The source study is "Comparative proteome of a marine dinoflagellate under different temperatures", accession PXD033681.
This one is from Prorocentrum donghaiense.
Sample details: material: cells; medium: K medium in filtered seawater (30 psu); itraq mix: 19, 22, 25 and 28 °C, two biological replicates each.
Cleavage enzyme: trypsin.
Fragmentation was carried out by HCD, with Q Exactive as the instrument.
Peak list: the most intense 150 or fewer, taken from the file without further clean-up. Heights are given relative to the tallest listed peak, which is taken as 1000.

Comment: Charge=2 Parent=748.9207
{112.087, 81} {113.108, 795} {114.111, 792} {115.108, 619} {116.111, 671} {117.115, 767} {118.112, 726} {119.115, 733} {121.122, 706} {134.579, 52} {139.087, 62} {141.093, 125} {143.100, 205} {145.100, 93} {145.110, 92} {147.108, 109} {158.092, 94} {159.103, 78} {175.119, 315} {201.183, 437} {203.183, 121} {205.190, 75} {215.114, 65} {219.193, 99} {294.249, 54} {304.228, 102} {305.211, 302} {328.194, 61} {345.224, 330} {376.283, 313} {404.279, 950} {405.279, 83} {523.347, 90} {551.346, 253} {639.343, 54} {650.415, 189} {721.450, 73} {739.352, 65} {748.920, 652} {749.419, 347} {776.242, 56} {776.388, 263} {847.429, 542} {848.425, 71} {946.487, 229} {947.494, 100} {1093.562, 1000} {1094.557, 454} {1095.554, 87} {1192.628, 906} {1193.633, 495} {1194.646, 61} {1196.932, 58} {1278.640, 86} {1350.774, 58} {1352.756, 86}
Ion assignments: 175.12 (y1 +R), 345.22 (y3 +LG), 776.39 (y8), 847.43 (y9 +A), 946.49 (y10 +V), 1093.56 (y11 +F), 404.28 (b1 +(itraq8)-V), 551.35 (b2 +F), 650.42 (b3 +V), 721.45 (b4 +A), 158.09 (y1-NH3), 215.11 (y2-NH3), 328.19 (y3-NH3), 376.28 (a1), 523.35 (a2), 748.92 (precursor++), 112.09 (Imm-R-NH3), 305.21 (tag ion), 113.11 (tag reporter), 114.11 (tag reporter), 115.11 (tag reporter), 116.11 (tag reporter), 117.12 (tag reporter), 118.11 (tag reporter), 119.12 (tag reporter), 121.12 (tag reporter), 405.28 (b1 isotope), 749.42 (precursor++ isotope), 848.43 (y9 isotope), 947.49 (y10 isotope), 1094.56 (y11 isotope), 1095.55 (y11 2nd isotope)
Top candidate: (itraq8)-VFVAGSTGELGR (confidence 99%)
Theoretical neutral mass: 1495.8301 Da; Precursor error: -2.2 ppm; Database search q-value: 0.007; Protein: Uncharacterized protein (PCOR1329_LOCUS72274, A0ABN9X0F8); Observed mass: 1495.827 Da; Residues the ladder does not order: G5-E9, L10-G11